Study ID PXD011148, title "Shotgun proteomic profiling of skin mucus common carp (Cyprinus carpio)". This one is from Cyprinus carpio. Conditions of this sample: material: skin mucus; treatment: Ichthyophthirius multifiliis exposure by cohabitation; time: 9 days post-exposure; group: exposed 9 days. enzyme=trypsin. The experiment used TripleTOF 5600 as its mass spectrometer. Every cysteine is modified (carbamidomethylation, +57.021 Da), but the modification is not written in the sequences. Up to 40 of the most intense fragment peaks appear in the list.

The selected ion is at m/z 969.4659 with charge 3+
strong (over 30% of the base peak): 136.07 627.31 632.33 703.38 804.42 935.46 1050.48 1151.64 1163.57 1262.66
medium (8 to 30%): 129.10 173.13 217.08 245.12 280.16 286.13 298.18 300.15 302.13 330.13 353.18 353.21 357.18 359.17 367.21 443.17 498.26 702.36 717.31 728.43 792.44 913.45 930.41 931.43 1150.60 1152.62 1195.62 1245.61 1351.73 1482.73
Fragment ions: 136.07 = imm Y; 302.13 = b3; 627.31 = b6-H2O; 632.33 = y5; 703.38 = y6; 804.42 = y7; 935.46 = y8; 1050.48 = y9; 1163.57 = y10; 1245.61 = y11-NH3; 1262.66 = y11; 1482.73 = y13
Sequence: SVDELTQSTNSVYGYVLDMTAEVTQR (prob. 90%)
Mods: none; Elemental formula: C123H196N32O47S; Backbone bonds with an ion: 9 of 25; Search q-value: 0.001; Precursor neutral mass: 2905.376 Da; Residues whose order the peaks leave open: S1-D3, E4-Y13, G14-Y15, E22-R26